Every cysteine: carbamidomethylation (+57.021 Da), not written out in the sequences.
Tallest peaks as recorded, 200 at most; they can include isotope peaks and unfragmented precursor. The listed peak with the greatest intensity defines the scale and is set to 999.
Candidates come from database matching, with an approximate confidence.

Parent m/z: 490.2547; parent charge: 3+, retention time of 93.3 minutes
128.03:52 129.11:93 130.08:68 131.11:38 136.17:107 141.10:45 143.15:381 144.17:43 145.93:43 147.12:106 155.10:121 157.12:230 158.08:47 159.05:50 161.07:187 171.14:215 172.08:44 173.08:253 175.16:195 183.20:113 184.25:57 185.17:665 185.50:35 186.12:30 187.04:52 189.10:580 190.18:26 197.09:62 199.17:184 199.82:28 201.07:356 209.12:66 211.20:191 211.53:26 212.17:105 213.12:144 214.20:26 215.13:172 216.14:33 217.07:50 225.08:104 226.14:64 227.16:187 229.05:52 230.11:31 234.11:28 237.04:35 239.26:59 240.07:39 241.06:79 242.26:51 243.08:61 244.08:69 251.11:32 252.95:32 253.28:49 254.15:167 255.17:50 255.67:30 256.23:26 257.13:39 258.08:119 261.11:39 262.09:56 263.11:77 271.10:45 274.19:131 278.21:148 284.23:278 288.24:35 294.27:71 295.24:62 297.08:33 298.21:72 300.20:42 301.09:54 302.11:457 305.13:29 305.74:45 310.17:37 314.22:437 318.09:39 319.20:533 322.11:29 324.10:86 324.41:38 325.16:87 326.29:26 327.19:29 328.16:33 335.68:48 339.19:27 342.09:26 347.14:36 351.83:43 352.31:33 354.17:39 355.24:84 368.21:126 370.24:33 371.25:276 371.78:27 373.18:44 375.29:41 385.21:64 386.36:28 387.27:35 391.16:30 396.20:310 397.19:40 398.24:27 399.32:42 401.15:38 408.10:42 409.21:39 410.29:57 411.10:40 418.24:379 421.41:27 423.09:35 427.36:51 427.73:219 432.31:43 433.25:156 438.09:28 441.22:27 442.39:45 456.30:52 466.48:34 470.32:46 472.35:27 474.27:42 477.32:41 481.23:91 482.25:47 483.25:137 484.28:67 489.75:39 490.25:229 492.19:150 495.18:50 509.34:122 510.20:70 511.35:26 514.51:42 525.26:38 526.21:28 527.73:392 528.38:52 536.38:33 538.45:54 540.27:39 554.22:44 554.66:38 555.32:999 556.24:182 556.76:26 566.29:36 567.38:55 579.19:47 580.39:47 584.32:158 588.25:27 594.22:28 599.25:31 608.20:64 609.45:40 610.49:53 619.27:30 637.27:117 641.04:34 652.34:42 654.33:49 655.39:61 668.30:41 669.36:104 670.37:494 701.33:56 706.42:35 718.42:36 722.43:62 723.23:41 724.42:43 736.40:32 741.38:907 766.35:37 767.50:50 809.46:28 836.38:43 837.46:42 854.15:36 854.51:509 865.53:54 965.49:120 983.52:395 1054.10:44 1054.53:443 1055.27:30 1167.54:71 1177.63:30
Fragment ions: 157.12 [y1-18], 161.07 [a2], 171.14 [b2-18], 175.16 [y1], 189.10 [b2], 274.19 [a3], 278.21 [y5^2], 284.23 [b3-18], 302.11 [b3], 319.20 [y3], 371.25 [y7^2], 418.24 [y4], 427.73 [y8^2 or y12^3], 483.25 [y9-18^2], 527.73 [y10^2], 555.32 [y5], 556.24 [y5+i], 584.32 [y11^2], 669.36 [y13^2], 670.37 [y6], 741.38 [y7], 854.51 [y8], 965.49 [y9-18], 983.52 [y9], 1054.53 [y10]
Assignment: MGILAELADHVGSR
How sure: very strong, 99%
Precursor error: -5.5 ppm; Protein: ACT domain-containing protein (AB1Y20_002612, A0AB34J9J7); Residues: 108-121; Taxon: Prymnesium parvum; Measured neutral mass: 1467.742 Da

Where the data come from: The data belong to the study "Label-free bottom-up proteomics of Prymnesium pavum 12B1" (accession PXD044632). In terms of species, the sample is from Prymnesium parvum. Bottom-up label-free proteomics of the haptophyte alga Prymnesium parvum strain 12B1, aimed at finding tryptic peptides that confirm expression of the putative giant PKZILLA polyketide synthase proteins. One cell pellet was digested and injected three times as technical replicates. Cleaved with trypsin. Spectra were recorded on Orbitrap Fusion using HCD fragmentation. Fragment m/z values are accurate only to about 0.5.